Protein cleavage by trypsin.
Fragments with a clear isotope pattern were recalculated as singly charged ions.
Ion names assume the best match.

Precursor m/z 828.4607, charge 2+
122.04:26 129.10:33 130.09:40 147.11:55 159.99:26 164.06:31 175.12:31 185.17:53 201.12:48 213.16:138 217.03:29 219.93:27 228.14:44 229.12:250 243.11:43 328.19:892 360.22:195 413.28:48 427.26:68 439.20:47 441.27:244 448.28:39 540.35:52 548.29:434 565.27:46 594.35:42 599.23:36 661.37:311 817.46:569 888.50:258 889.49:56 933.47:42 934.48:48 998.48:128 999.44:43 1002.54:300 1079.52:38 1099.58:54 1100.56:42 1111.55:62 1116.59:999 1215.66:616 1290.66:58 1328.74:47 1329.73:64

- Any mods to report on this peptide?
  No, nothing to report.

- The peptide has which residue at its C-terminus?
  It is lysine (K).

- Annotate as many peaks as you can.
  129.10 y1-18 | 130.09 y1-17 | 147.11 y1 | 185.17 VL-28 internal | 201.12 a2 | 213.16 VL internal | 228.14 AGV internal | 229.12 b2 | 243.11 NAG internal | 328.19 b3 | 360.22 y4 | 413.28 a4 | 427.26 DVLV internal | 441.27 b4 | 540.35 b5 | 548.29 y6 | 661.37 y7 | 817.46 y9 | 888.50 y10 | 1002.54 y11 | 1116.59 y12 | 1215.66 y13 | 1328.74 y14

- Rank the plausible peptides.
  LDVLVNNAGVIGMGGVK
ID confidence: 0.99

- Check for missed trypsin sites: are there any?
  None present.

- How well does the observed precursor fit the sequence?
  With a calculated m/z of 828.4611, the error comes to -0.5 ppm.

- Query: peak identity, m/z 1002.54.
  You are looking at y11 at m/z 1002.54, which corresponds to the last 11 residues (NAGVIGMGGVK), charge 1+.